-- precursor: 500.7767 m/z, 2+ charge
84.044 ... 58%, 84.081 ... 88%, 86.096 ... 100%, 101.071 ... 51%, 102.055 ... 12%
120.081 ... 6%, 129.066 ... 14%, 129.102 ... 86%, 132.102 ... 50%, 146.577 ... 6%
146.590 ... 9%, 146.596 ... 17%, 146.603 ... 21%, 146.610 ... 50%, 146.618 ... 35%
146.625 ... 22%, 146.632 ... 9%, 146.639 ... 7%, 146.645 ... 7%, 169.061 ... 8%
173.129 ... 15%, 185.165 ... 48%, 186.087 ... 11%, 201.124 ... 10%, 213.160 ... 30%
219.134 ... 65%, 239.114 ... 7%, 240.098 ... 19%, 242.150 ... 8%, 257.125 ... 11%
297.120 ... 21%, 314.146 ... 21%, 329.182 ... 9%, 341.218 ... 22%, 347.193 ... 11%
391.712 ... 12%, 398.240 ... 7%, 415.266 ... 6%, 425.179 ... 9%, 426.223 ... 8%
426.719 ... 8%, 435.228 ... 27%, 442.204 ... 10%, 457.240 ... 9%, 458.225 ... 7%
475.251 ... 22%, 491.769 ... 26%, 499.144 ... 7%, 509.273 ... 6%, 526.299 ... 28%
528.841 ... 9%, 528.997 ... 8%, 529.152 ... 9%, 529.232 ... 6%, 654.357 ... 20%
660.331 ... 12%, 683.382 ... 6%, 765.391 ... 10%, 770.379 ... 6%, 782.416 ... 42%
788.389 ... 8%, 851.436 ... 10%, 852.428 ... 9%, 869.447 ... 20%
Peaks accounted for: y1 at 132.102, y2 at 219.134, y3 at 347.193, y4 at 475.251, y6 at 660.331, y7 at 788.389, b2 at 213.160, b3 at 341.218, b4 at 398.240, b5 at 526.299, b6 at 654.357, b7 at 782.416, b8 at 869.447, y2-H2O at 201.124, y3-H2O at 329.182, y4-H2O at 457.240, y4-NH3 at 458.225, y7-H2O at 770.379, b5-NH3 at 509.273, b7-NH3 at 765.391, b8-H2O at 851.436, b8-NH3 at 852.428, a2 at 185.165, parent-H2O++ at 491.769, QG internal at 186.087, LQ internal at 242.150, QQ internal at 257.125, QGQ internal at 314.146, QGQQ internal at 442.204, imm. Q-NH3 at 84.044, imm. L/I at 86.096, imm. Q at 101.071
Hits:
* VLQGQQQSL [0.99]
Modified residues: none
Molecular formula: C42H73N13O15
Calculated mass: 999.5349 Da
Precursor error: +3.9 ppm
Matched intensity: 57%
Bonds covered: 7 of 8
Source protein: Myb-binding protein 1A (MYBBP1A, Q9BQG0)
Residues: 1111-1119

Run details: Origin (species): Homo sapiens. Recorded for this sample: run type: fraction series; strain: SK-N-MC expressing HLA-A*02:01; material: cells; health: Ewing sarcoma; treatment: interferon gamma; dose: 100 IU/mL; time: 24 h; extract: HLA class I peptides (bb7.2 immunoprecipitation); fraction: 1. Note that the peptides were measured with no protease digestion. For these measurements the instrument was Orbitrap Fusion and fragmentation was done by HCD.